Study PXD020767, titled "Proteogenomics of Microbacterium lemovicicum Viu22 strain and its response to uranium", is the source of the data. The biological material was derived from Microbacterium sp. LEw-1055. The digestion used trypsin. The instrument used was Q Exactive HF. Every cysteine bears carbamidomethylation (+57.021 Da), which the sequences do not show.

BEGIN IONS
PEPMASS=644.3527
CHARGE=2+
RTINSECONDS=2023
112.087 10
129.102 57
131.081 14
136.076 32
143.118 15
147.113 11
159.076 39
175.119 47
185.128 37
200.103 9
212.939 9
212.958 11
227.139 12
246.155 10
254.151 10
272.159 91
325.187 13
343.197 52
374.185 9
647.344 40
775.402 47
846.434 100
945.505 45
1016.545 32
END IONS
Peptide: SALAVAQSSQVAR
Match confidence: 0.99
Modifications: none; Chemical formula: C53H94N18O19; Calculated monoisotopic mass: 1286.6943 Da; Observed mass: 1286.691 Da; Order taken from the database: S1-A2, S8-V11
Ion assignments:
- y8, 846.434
- b3, 272.159
- b4, 343.197
- y1, 175.119
- y7, 775.402
- y9, 945.505
- y6, 647.344
- b2, 159.076
- AL internal, 185.128
- y10, 1016.545
- a2, 131.081
- b4-H2O, 325.187
- y2, 246.155
- immonium R-NH3, 112.087
- b3-H2O, 254.151
- AQ internal, 200.103